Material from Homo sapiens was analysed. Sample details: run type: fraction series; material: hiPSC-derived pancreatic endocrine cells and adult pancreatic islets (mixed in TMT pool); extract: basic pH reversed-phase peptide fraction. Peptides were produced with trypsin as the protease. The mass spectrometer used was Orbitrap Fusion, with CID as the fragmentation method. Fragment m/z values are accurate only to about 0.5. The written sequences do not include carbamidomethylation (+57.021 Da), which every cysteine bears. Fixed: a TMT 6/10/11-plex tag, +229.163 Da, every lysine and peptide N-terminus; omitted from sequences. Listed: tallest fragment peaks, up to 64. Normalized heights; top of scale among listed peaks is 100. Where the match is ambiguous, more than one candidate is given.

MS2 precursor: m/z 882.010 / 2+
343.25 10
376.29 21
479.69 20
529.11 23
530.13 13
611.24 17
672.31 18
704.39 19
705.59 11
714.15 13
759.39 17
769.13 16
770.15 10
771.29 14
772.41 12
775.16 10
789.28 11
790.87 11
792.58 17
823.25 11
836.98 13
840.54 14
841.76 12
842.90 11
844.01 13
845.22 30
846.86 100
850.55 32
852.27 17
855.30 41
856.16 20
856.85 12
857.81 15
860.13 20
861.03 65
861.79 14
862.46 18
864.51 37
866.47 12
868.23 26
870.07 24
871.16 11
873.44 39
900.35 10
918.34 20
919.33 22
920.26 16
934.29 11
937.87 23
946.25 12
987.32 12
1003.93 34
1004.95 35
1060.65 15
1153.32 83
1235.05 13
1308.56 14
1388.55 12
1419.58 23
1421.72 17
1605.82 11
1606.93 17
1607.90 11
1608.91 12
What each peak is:
mz,ion
343.25,b1
376.29,y1
704.39,y4
705.59,y4 13C
845.22,b5
918.34,y6
946.25,b6
Suggested sequence: ILNCDTITQVK (probable)
Mods: only the fixed ones | Intensity explained: 9% | Bond coverage: 5 of 10 | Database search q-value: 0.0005 | Observed mass: 1762.005 Da | Order taken from the database: L2-D5, T8-V10